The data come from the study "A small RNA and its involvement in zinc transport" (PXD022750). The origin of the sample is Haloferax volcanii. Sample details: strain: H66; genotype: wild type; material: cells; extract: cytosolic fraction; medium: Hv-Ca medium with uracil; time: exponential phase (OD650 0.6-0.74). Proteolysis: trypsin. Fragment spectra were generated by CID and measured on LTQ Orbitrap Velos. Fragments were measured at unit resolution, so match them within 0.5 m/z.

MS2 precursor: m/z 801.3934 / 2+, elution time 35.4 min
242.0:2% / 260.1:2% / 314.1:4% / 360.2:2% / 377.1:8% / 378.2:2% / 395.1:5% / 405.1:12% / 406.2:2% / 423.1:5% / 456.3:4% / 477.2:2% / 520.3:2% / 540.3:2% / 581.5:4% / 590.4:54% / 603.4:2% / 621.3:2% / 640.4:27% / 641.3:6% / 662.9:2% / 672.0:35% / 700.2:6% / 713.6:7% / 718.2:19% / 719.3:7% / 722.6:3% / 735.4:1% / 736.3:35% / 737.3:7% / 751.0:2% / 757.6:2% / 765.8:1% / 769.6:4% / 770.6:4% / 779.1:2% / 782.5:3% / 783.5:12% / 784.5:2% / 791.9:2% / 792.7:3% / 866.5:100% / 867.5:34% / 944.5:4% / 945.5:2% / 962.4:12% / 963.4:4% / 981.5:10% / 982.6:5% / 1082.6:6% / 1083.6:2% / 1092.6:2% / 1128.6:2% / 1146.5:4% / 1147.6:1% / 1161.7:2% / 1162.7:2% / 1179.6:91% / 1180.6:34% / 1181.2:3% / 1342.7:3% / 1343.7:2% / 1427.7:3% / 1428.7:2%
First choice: TGTYPTDPEPSPALR
Certainty: high
PTMs: none | Molecular formula: C70H108N18O25 | Calculated mass: 1600.7733 Da | Mass error: -0.7 ppm | Matched intensity: 84% | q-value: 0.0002 | From protein: Class I SAM-dependent methyltransferase (JK351_16785, A0A8T5D5U9) | Measured neutral mass: 1600.772 Da | Order taken from the database: T1-T3, P8-E9, P10-S11, P12-L14
Identified fragments: 242.0 -> b3-H2O, 260.1 -> b3, 395.1 -> a4, 405.1 -> b4-H2O, 406.2 -> b4-H2O isotope, 423.1 -> b4, 456.3 -> y4, 590.4 -> y11++, 603.4 -> b6-H2O, 621.3 -> b6, 640.4 -> y6, 641.3 -> y6 isotope, 672.0 -> y12++, 718.2 -> b7-H2O, 736.3 -> b7, 737.3 -> b7 isotope, 866.5 -> y8, 867.5 -> y8 isotope, 944.5 -> b9-H2O, 945.5 -> b9-H2O isotope, 962.4 -> b9, 981.5 -> y9, 982.6 -> y9 isotope, 1082.6 -> y10, 1083.6 -> y10 isotope, 1146.5 -> b11, 1147.6 -> b11 isotope, 1161.7 -> y11-H2O, 1162.7 -> y11-H2O isotope, 1179.6 -> y11, 1180.6 -> y11 isotope, 1342.7 -> y12, 1343.7 -> y12 isotope, 1427.7 -> b14, 1428.7 -> b14 isotope